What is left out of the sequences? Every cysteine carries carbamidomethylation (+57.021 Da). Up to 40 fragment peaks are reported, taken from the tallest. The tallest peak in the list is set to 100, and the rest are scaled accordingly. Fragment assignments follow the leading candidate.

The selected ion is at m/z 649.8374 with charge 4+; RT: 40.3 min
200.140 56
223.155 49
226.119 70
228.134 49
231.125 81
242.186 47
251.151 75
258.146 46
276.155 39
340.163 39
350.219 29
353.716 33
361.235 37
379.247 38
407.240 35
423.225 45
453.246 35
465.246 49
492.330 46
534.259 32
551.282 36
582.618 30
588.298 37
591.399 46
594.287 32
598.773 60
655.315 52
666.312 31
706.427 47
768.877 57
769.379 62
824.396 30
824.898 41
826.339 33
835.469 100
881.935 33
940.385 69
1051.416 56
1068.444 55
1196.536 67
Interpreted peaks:
- y2, 276.155
- y3, 423.225
- y4, 551.282
- y5, 666.312
- y6, 826.339
- y7, 940.385
- y8, 1068.444
- y9, 1196.536
- y9++, 598.773
- y10++, 655.315
- y12++, 768.877
- b2, 242.186
- b3, 379.247
- b4, 492.330
- b5, 591.399
- b6, 706.427
- b6++, 353.716
- b7, 835.469
- y2-H2O, 258.146
- y4-NH3, 534.259
- y8-NH3, 1051.416
- y13-NH3++, 824.396
- b3-H2O, 361.235
- int. NL-CO, 200.140
- int. HL-CO, 223.155
- int. PQ, 226.119
- int. NL, 228.134
- int. HL, 251.151
- int. PQN, 340.163
- int. HLV, 350.219
- int. PQNL, 453.246
- int. HLVD, 465.246
- y12++ 13C, 769.379
- y13-NH3++ 13C, 824.898
Match: LKHLVDEPQNLIKQNCDQFEK, firm
Modifications: only the fixed ones | Chemical formula: C113H182N32O36S | Monoisotopic mass: 2595.3115 Da | Backbone bonds with an ion: 16 of 20 | Protein match: Albumin (ALB, P02769) | Position in protein: 400-420 | Taxon: Bos taurus | Measured neutral mass: 2595.320 Da | Order not shown by the fragments: L1-K2, P8-Q9, N10-L11, E20-K21

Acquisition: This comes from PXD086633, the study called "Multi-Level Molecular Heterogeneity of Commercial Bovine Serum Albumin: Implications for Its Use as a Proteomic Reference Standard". The origin of the sample is Bos taurus. Experimental condition: material: commercial serum albumin preparation; commercial source: Amersham/GE Healthcare; extract: reduced, carbamidomethylated, trypsin digest. The proteins were cleaved with trypsin. Data were collected with HCD fragmentation on Q Exactive.